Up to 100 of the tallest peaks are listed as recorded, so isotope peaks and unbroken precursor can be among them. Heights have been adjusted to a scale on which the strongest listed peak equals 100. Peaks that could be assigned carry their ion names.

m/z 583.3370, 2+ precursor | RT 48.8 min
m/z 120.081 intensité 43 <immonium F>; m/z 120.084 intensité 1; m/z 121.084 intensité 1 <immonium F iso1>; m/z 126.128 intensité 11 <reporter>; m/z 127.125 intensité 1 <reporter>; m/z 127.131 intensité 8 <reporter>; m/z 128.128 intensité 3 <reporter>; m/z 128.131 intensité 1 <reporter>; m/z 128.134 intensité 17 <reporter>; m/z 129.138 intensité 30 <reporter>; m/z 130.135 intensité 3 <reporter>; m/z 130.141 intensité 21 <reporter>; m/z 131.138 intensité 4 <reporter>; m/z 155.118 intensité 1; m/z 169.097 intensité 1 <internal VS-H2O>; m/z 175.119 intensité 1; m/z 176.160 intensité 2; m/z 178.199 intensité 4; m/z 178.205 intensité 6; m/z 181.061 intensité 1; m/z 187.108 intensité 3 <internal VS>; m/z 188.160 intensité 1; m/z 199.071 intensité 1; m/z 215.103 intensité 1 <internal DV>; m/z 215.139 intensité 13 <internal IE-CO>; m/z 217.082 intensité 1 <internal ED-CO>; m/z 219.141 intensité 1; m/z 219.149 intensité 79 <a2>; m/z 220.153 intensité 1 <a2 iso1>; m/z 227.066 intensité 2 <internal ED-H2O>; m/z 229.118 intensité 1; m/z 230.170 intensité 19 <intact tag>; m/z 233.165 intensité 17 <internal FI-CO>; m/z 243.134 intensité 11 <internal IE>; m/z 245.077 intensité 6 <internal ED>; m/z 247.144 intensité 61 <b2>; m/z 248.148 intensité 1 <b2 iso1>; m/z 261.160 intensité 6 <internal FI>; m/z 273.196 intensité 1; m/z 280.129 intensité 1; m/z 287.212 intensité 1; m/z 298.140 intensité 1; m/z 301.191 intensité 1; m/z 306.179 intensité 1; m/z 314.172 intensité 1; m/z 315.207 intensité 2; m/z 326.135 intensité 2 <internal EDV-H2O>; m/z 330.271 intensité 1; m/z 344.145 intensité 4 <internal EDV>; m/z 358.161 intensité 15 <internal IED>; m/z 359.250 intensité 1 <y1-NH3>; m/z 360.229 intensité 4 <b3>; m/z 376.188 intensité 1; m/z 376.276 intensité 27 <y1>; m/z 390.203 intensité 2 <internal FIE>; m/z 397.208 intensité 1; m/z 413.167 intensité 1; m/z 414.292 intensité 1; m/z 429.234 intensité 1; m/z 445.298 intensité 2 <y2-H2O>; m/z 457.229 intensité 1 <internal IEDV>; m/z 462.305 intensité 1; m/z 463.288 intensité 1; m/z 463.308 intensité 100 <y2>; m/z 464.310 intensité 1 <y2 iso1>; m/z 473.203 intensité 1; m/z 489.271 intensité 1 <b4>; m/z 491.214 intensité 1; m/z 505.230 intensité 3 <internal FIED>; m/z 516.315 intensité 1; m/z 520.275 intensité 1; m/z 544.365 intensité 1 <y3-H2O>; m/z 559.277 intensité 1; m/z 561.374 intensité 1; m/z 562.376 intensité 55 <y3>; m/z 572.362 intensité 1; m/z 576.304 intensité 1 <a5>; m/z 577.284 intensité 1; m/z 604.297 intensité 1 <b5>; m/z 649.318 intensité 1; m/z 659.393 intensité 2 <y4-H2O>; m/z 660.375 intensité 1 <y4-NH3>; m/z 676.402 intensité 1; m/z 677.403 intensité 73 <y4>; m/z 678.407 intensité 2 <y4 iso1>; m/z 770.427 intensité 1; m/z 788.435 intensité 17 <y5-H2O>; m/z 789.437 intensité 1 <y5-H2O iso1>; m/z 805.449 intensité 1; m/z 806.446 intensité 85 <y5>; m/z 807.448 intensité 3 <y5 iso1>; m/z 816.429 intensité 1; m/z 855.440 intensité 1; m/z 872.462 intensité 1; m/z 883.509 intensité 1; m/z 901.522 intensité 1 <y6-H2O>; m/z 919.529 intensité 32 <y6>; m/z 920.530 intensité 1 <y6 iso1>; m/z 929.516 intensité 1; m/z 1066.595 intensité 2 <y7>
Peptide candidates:
1. VFIEDVSK[TMT6plex]	0.99
Formula: C51[13C]4H89N10[15N]O16
Theoretical neutral mass: 1164.6593 Da
Precursor mass error: +0.1 ppm
Share of listed intensity explained: 94%
Bond coverage: 7 of 7
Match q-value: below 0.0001
From protein: Argininosuccinate synthase (Ass1, P16460)
Taxon: Mus musculus
Neutral mass: 1164.659 Da
Residues whose order the peaks leave open: none

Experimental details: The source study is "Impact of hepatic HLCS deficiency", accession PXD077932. Sample origin: Mus musculus. Recorded for this sample: run type: fraction series; material: liver; genotype: Hlcs floxed; time: 24 h fasted; tmt mix: eGFP-injected control and iCre-injected Hlcs liver knockout; fraction: 16. The sample was digested using trypsin. Instrument = Orbitrap Fusion Lumos; fragmentation = HCD.